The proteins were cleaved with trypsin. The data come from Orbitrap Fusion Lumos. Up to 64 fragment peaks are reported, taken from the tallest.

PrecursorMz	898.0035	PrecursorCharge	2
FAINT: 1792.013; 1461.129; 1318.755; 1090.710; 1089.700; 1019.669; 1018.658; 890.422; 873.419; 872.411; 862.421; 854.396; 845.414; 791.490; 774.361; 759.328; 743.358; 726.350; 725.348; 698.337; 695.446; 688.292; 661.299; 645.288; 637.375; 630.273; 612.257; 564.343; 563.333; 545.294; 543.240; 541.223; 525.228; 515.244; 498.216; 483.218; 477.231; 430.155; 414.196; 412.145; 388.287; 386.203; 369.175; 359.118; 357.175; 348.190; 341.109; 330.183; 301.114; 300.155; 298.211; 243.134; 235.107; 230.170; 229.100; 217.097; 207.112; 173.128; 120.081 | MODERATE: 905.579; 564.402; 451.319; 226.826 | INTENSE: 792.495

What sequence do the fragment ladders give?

The precursor appears at m/z 898.0035 with charge 2+; its neutral mass is 1793.992 Da.

y series, reading in from the C-terminus, initial value water plus a proton (19.018):
y1 451.319: +432.301 = K(+304.21)
y2 564.402: +113.083 = L/I
y3 695.446: +131.044 = M
y4 792.495: +97.049 = P
y5 905.579: +113.084 = L/I
y6 1018.658: +113.079 = L/I
y7 1089.700: +71.042 = A
y 1318.755: +229.055 = maybe D + N; order not shown
Taking the last y ion from MH+ leaves 476.24 = a stretch of undetermined residues

b series, read from the N-terminus, starting from a proton (1.007):
b2 235.107: +234.100 = maybe A + Y, or F + S, or H + P; order not shown
b3 348.190: +113.083 = L/I
b4 477.231: +129.041 = E
b 890.422: +413.191 = a stretch of undetermined residues

Partial sequence: [234.100 Da]LE[229.055 Da]ALLPMLK[+304.2071]. Leu and Ile weigh the same, so both are written L.

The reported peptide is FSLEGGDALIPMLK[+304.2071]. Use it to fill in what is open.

- FS: calculated 234.100, observed 234.100
- GGD: calculated 229.070, observed 229.055
Peptide mass: 1793.992 Da (calculated).

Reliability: firm, 99%
What each peak is: [(451.319, "y1+"), (564.402, "y2+"), (695.446, "y3+"), (792.495, "y4+"), (905.579, "y5+"), (1018.658, "y6+"), (1089.700, "y7+"), (1318.755, "y10+"), (235.107, "b2+"), (348.190, "b3+"), (477.231, "b4+"), (890.422, "b9+"), (217.097, "b2-H2O+"), (330.183, "b3-H2O+"), (688.292, "b7-H2O+"), (759.328, "b8-H2O+"), (872.411, "b9-H2O+"), (207.112, "a2+"), (229.100, "PM internal"), (243.134, "LE internal"), (298.211, "ALI internal"), (300.155, "LEG internal"), (301.114, "GGDA internal"), (357.175, "LEGG internal"), (359.118, "EGGD internal"), (120.081, "immonium F"), (873.419, "b9-H2O+ isotope"), (1090.710, "y7+ isotope")]